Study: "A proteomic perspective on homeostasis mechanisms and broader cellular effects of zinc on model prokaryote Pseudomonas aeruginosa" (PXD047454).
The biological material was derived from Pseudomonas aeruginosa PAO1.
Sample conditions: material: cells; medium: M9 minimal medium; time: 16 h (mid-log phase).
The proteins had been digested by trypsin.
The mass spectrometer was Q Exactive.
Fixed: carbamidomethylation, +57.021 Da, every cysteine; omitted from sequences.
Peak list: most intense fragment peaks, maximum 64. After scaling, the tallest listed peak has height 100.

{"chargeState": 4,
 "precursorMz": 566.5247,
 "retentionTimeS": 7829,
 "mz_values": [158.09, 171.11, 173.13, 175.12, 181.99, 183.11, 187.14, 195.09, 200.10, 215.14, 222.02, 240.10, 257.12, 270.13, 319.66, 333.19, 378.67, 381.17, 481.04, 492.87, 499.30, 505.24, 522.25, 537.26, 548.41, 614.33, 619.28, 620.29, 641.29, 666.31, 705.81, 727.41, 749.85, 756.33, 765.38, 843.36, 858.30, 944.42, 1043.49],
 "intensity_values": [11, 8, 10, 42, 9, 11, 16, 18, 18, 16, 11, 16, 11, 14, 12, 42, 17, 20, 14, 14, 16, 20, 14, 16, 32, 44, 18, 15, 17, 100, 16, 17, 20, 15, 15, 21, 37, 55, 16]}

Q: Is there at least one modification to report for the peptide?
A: No modification to report.

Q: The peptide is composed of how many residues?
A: Its length is 20 residues.

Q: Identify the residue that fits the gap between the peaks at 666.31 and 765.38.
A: The match is valine (V): gap 99.07, residue mass 99.07.

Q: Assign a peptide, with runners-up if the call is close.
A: HGWWVVAQQQVTSHNGDASR - firm

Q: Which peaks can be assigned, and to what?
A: 158.09 [y1-NH3], 171.11 [int(VA)], 175.12 [y1], 195.09 [b2], 200.10 [int(AQ)], 333.19 [y3], 378.67 [y7^2+], 381.17 [b3], 505.24 [y5], 522.25 [y10^2+], 619.28 [y6], 666.31 [b5], 749.85 [y14^2+], 756.33 [y7], 765.38 [b6], 843.36 [y8], 944.42 [y9], 1043.49 [y10]

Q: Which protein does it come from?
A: Porin B (oprB, Q51485), residues 307 to 326; the same sequence is also encoded elsewhere (other genes: 1).